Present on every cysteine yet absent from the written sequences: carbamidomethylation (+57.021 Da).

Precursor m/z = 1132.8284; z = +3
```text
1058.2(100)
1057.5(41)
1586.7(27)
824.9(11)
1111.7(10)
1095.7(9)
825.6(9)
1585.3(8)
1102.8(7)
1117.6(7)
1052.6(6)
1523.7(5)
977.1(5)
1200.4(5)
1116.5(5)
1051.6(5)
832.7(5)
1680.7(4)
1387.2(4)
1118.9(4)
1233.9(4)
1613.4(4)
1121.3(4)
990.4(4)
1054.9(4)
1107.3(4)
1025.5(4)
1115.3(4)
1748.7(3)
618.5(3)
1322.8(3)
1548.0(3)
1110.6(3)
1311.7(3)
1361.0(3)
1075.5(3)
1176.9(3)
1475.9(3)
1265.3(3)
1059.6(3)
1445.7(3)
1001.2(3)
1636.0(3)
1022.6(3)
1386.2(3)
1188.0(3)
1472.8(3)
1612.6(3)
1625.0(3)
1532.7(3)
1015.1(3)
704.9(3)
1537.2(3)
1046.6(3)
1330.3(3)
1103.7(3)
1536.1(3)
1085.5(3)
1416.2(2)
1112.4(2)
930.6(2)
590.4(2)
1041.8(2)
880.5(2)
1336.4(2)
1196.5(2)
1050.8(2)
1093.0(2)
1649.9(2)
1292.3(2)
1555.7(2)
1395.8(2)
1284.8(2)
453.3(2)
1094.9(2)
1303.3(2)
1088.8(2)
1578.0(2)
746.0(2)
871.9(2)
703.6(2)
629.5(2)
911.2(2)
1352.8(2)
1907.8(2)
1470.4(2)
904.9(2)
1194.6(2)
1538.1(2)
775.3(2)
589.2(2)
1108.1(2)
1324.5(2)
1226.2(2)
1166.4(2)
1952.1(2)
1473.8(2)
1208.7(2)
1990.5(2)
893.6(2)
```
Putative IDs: unknown
Measured neutral mass: 3395.463 Da

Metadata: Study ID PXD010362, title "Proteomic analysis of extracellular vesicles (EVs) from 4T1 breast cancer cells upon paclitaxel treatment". Sample from Mus musculus. Recorded for this sample: strain: 4T1; material: extracellular vesicles; treatment: vehicle (cremophor); time: 72 h; medium: EV-depleted medium with 5% FBS. The instrument was LTQ Orbitrap Elite. MS2 resolution: low (0.5 m/z tolerance).